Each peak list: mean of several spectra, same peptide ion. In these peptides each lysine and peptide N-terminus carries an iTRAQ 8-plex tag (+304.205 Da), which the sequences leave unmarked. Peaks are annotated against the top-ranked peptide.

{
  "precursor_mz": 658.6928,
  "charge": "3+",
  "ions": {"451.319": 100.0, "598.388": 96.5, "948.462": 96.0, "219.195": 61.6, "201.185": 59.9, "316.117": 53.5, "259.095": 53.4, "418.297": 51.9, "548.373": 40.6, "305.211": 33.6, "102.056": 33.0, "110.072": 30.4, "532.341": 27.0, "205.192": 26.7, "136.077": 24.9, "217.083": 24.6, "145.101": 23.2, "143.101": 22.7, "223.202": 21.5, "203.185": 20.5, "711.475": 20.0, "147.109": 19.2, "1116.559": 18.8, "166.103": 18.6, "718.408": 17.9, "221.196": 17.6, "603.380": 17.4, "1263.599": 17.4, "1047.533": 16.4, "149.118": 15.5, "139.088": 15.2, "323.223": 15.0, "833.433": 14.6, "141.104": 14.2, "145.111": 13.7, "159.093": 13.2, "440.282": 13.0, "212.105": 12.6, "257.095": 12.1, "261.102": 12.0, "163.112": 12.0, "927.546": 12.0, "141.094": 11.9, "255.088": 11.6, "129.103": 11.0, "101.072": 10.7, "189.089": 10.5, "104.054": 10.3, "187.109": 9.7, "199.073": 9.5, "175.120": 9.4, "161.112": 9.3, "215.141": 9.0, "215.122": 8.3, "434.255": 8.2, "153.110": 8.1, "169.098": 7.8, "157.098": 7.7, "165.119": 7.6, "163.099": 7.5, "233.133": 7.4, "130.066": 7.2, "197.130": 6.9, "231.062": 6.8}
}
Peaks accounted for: {"y1 +K": 451.319, "y2 +F": 598.388, "y3 +I": 711.475, "y5 +SE": 927.546, "b1 +L": 418.297, "b2 +N": 532.341, "b3 +A": 603.380, "b4 +D": 718.408, "b5 +D": 833.433, "b6 +D": 948.462, "b7 +V": 1047.533, "b9 +SE": 1263.599, "b8-H2O": 1116.559, "Imm-E": 102.056, "tag ion": 305.211}
Rank 1: LNADDDVSEIFK
Conf.: 99%
Mods: only the fixed ones; Molecular formula: C73[13C]14H140N20[15N]2O29; Intensity explained: 40%; Protein: Anaerobic ribonucleoside-triphosphate reductase (nrdD, P28903); Residues: 470-481; Protein's organism: Escherichia coli; Residues the ladder does not order: S8-E9

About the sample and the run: The biological material was derived from Escherichia coli. The method of fragmentation was HCD.